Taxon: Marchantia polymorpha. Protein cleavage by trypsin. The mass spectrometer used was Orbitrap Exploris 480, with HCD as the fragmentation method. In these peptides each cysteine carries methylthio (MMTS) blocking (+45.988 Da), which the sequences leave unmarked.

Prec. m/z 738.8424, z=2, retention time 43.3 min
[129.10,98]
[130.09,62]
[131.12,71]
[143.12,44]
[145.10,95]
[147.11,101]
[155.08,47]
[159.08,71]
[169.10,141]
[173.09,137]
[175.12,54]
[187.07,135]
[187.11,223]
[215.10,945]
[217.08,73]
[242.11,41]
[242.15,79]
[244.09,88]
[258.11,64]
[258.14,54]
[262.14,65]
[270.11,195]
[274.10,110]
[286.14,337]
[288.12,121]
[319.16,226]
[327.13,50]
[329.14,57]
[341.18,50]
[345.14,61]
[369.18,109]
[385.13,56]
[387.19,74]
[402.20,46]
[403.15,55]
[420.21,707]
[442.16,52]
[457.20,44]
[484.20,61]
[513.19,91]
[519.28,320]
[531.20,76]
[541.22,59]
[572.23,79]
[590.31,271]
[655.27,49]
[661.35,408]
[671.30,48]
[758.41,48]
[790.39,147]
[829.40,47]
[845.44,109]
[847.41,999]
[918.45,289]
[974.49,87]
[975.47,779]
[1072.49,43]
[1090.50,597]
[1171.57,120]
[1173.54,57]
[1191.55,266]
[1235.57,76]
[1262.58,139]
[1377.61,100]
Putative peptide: VDATN(deam)GAGEAAVTGDK (99%)
Molecular formula: C59H97N17O27
Mass error: -2.5 ppm
Explained intensity: 87%
Backbone bonds with an ion: 15 of 15
Species: Marchantia polymorpha
Annotated peaks: 129.10 = y1-H2O, 130.09 = y1-NH3, 145.10 = AT-CO internal, 147.11 = y1, 155.08 = AT-H2O internal, 159.08 = TG internal, 173.09 = AT internal, 187.07 = DA internal, 187.11 = a2, 215.10 = b2, 217.08 = TN(deam) internal, 242.15 = AAV internal, 244.09 = N(deam)GA internal, 258.11 = AGE internal, 258.14 = a3, 262.14 = y2, 270.11 = DAT-H2O internal, 274.10 = TN(deam)G internal, 286.14 = b3, 288.12 = DAT internal, 319.16 = y3, 329.14 = AGEA internal, 345.14 = ATN(deam)G internal, 369.18 = b4-H2O, 387.19 = b4, 402.20 = y4-H2O, 403.15 = DATN(deam) internal, 420.21 = y4, 484.20 = b5-H2O, 519.28 = y5, 541.22 = b6-H2O, 590.31 = y6, 661.35 = y7, 790.39 = y8, 829.40 = y9-H2O, 847.41 = y9, 918.45 = y10, 975.47 = y11, 1072.49 = y12-H2O, 1090.50 = y12, 1173.54 = y13-H2O, 1191.55 = y13, 1262.58 = y14, 1377.61 = y15